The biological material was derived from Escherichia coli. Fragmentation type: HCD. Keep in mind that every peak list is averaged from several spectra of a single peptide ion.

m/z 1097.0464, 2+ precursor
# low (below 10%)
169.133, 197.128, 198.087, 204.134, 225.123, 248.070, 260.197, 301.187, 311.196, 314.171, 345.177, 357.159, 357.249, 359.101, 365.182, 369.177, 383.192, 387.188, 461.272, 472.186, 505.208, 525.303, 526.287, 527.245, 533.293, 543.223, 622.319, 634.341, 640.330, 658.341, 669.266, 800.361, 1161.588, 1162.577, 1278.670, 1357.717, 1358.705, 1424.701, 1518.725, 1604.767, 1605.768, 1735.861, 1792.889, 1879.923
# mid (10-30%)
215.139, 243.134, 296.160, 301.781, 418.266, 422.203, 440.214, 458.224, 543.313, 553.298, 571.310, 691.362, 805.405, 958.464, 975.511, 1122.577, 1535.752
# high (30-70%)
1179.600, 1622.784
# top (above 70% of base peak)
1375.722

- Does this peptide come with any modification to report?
  Yes, it carries carbamidomethylation on C8 and acetylation on K13.

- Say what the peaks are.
  260.197 is y2 +IK, 418.266 is y4 +GT, 533.293 is y5 +D, 634.341 is y6 +T, 691.362 is y7 +G, 805.405 is y8 +N, 975.511 is y9 +K(ac), 1122.577 is y10 +F, 1179.600 is y11 +G, 1278.670 is y12 +V, 1375.722 is y13 +P, 1535.752 is y14 +C(cam), 1622.784 is y15 +S, 1735.861 is y16 +L, 1792.889 is y17 +G, 1879.923 is y18 +S, 243.134 is b2 +EL, 314.171 is b3 +A, 458.224 is b5 +SG, 571.310 is b6 +L, 658.341 is b7 +S, 1161.588 is y11-H2O, 1162.577 is y11-NH3, 1357.717 is y13-H2O, 1358.705 is y13-NH3, 1518.725 is y14-NH3, 1604.767 is y15-H2O, 1605.768 is y15-NH3, 225.123 is b2-H2O, 296.160 is b3-H2O, 383.192 is b4-H2O, 440.214 is b5-H2O, 553.298 is b6-H2O, 640.330 is b7-H2O, 800.361 is b8-H2O, 215.139 is a2, 543.313 is a6, 169.133 is int(PV-CO), 197.128 is int(PV), 248.070 is int(SC(cam)), 345.177 is int(SGLS), 357.159 is int(C(cam)PV), 387.188 is int(DGTI)

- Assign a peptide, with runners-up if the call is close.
  ELASGLSC(cam)PVGFK(ac)NGTDGTIK
Reliability: almost certain

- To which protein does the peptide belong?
  Phospho-2-dehydro-3-deoxyheptonate aldolase, Phe-sensitive (aroG, P0AB91), residues 174 to 194.

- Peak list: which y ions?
  y2, y4, y5, y6, y7, y8, y9, y10, y11, y12, y13, y14, y15, y16, y17 and y18.